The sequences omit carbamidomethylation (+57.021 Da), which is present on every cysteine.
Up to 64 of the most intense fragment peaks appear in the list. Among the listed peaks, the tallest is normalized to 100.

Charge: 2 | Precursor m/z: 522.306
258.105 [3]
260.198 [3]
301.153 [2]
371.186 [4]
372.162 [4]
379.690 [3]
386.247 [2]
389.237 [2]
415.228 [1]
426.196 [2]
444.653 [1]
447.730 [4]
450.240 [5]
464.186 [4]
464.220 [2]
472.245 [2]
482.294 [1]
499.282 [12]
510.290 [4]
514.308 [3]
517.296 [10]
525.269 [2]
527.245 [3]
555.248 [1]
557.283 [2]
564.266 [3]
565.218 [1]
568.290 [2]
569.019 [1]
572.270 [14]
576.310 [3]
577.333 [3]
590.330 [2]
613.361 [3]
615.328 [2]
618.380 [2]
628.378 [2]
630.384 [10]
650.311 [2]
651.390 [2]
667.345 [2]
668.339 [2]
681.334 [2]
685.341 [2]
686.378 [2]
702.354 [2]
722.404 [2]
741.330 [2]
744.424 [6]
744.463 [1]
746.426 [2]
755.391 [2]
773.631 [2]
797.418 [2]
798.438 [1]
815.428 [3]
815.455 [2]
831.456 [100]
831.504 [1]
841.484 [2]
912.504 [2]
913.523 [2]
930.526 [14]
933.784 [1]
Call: IVSNIQEIK
How sure: 99%
Mods: none; Molecular formula: C46H82N12O15; Protein: Glutamine--fructose-6-phosphate aminotransferase [isomerizing] (glmS, A0A1M5R4V5); Location: 537-545; Neutral mass: 1042.597 Da; Residues whose order the peaks leave open: I8-K9
Annotation:
258.105 [3] = n/a
260.198 [3] = y2
301.153 [2] = internal-VSN
371.186 [4] = n/a
372.162 [4] = n/a
379.690 [3] = n/a
386.247 [2] = n/a
389.237 [2] = y3
415.228 [1] = n/a
426.196 [2] = n/a
444.653 [1] = n/a
447.730 [4] = n/a
450.240 [5] = n/a
464.186 [4] = n/a
464.220 [2] = n/a
472.245 [2] = n/a
482.294 [1] = n/a
499.282 [12] = y4-18
510.290 [4] = b5-17
514.308 [3] = n/a
517.296 [10] = y4
525.269 [2] = n/a
527.245 [3] = n/a
555.248 [1] = n/a
557.283 [2] = n/a
564.266 [3] = n/a
565.218 [1] = n/a
568.290 [2] = n/a
569.019 [1] = n/a
572.270 [14] = n/a
576.310 [3] = n/a
577.333 [3] = n/a
590.330 [2] = n/a
613.361 [3] = y5-17
615.328 [2] = n/a
618.380 [2] = n/a
628.378 [2] = n/a
630.384 [10] = y5
650.311 [2] = n/a
651.390 [2] = n/a
667.345 [2] = n/a
668.339 [2] = n/a
681.334 [2] = n/a
685.341 [2] = n/a
686.378 [2] = n/a
702.354 [2] = n/a
722.404 [2] = n/a
741.330 [2] = n/a
744.424 [6] = y6
744.463 [1] = n/a
746.426 [2] = n/a
755.391 [2] = n/a
773.631 [2] = n/a
797.418 [2] = n/a
798.438 [1] = n/a
815.428 [3] = n/a
815.455 [2] = n/a
831.456 [100] = y7
831.504 [1] = n/a
841.484 [2] = n/a
912.504 [2] = y8-18
913.523 [2] = n/a
930.526 [14] = y8
933.784 [1] = n/a

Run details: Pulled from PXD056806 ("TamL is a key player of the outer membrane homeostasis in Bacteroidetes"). The sample derives from Flavobacterium johnsoniae. Conditions of this sample: medium: CYE medium. Digestion: trypsin. Data acquired on timsTOF Pro.